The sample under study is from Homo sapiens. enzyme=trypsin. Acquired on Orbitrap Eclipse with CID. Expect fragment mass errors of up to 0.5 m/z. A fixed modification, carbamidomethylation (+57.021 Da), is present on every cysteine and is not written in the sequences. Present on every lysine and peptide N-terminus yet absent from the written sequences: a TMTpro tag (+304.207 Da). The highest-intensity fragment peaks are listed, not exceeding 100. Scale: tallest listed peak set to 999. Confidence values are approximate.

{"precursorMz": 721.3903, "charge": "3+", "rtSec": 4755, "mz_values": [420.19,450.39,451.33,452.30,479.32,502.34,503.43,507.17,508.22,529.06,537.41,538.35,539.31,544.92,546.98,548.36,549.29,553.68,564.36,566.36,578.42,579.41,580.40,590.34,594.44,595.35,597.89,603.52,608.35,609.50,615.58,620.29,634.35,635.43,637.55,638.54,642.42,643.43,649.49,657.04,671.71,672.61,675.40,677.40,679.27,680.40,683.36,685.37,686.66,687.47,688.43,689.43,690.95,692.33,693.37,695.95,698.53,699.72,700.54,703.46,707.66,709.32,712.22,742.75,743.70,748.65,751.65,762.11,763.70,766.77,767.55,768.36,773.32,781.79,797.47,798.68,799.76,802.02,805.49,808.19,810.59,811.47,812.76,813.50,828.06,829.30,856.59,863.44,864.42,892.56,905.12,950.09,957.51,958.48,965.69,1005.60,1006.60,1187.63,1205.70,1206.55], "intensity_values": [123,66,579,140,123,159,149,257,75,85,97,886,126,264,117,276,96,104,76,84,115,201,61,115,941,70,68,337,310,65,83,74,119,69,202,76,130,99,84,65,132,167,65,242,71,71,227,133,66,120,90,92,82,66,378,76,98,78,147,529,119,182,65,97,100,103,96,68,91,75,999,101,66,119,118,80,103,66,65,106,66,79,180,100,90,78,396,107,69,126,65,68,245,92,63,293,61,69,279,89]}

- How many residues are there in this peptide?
  Peptide length = 13 residues.

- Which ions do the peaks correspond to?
  - 451.33: y1+
- 538.35: y2+
- 637.55: y3+
- 797.47: y4+
- 957.51: y5+
- 479.32: y5++
- 529.06: y6++
- 579.41: y7++
- 692.33: y9++
- 892.56: b5+
- 1005.60: b6+
- 1205.70: b8+
- 603.52: b8++
- 856.59: b12++
- 594.44: b8-H2O++
- 683.36: b9++ or y9-H2O++
- 452.30: y1+ isotope
- 539.31: y2+ isotope
- 638.54: y3+ isotope
- 958.48: y5+ isotope
- 1006.60: b6+ isotope
- 1206.55: b8+ isotope

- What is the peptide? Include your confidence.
  - EVMDLITVCCVSK (secure)

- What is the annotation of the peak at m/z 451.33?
  The peak at m/z 451.33 belongs to y1+, i.e. the last residue (K), charge 1+.